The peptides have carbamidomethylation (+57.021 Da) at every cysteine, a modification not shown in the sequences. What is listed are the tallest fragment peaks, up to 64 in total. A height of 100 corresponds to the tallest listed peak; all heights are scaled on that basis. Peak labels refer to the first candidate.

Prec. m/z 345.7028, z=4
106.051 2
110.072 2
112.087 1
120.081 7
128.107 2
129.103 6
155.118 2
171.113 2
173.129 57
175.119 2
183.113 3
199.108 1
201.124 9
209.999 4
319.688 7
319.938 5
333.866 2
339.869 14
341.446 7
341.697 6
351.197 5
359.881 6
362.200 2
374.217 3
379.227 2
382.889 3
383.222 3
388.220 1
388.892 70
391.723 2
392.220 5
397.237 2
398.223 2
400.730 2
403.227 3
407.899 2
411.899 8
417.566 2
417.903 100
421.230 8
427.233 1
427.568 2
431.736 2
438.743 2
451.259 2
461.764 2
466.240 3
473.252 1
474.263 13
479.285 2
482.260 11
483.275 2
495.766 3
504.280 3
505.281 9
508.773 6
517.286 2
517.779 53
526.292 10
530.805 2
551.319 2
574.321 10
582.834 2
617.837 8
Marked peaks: y1 = 106.051, y4 = 466.240, y6++ = 362.200, y9++ = 526.292, y9+++ = 351.197, y10++ = 582.834, y10+++ = 388.892, y11+++ = 417.903, y7-NH3++ = 431.736, y8-NH3++ = 482.260, y9-H2O++ = 517.286, y9-NH3++ = 517.779, y10-NH3++ = 574.321, y11-NH3++ = 617.837, b2-NH3 = 199.108, precursor-NH3++++ = 341.446, int. SL-CO = 173.129, int. SL-H2O = 183.113, int. SL = 201.124, R-NH3 immonium = 112.087, F immonium = 120.081, precursor-NH3++++ isotope = 341.697
Peptide: KSLATRTRGRFS
Reliability: almost certain
Modifications: none
Theoretical neutral mass: 1378.7793 Da
Intensity explained: 71%
Cleavages seen: 6 of 11
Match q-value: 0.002

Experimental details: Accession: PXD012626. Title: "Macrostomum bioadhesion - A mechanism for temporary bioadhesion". organism=Macrostomum lignano. Conditions of this sample: strain: DV1; material: tail tissue; extract: deglycosylated. Protein cleavage by Lys-N. Instrument: Q Exactive, HCD.